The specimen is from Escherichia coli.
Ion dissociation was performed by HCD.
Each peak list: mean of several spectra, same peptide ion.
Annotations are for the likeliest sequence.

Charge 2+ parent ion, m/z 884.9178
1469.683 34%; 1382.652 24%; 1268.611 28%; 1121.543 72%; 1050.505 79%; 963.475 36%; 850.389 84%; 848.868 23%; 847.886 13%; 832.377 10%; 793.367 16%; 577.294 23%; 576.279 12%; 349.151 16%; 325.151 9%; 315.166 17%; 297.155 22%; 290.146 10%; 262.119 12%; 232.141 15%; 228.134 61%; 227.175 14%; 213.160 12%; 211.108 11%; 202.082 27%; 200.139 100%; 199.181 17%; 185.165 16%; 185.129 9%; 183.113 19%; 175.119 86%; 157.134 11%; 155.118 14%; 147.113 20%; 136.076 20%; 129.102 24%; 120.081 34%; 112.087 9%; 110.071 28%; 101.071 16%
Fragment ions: a2 at 200.139 | y1 at 175.119 | b2 at 228.134 | imm(F) at 120.081 | b3-H2O at 297.155 | b3 at 315.166 | SNF internal at 349.151 | imm(Q) at 101.071 | b5 at 576.279 | b2-NH3 at 211.108 | y2 at 290.146 | imm(R-NH3) at 112.087
Match: NLSNFASLGSQC[Carbamidomethyl]TVDR (confidence 0.90)
Mods: carbamidomethylation on C12; Monoisotopic mass: 1767.8210 Da